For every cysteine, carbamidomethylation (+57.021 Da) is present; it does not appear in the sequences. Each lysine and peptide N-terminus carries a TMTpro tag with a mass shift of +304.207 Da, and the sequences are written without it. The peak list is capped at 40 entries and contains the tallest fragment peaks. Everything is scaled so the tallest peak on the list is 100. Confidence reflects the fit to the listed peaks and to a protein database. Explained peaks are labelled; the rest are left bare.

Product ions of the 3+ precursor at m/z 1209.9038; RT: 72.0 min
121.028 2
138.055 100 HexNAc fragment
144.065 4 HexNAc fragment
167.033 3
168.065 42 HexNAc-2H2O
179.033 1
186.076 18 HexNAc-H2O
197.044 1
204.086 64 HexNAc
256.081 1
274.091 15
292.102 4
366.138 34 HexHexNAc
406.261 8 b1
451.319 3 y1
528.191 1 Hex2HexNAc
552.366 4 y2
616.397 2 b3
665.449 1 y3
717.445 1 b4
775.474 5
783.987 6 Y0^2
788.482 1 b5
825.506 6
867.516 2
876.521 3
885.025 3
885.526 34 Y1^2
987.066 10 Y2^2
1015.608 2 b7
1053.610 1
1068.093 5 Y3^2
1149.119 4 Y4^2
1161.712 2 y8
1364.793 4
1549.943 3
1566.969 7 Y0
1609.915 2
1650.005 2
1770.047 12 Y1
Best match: TPLTANITK, glycosylated (about 2061 Da of glycan, composition uncertain)
How sure: 90%
Neutral mass: 3626.690 Da

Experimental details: The sample comes from Homo sapiens. The proteins had been digested by trypsin. Spectra from Orbitrap Exploris 480, fragmentation method HCD.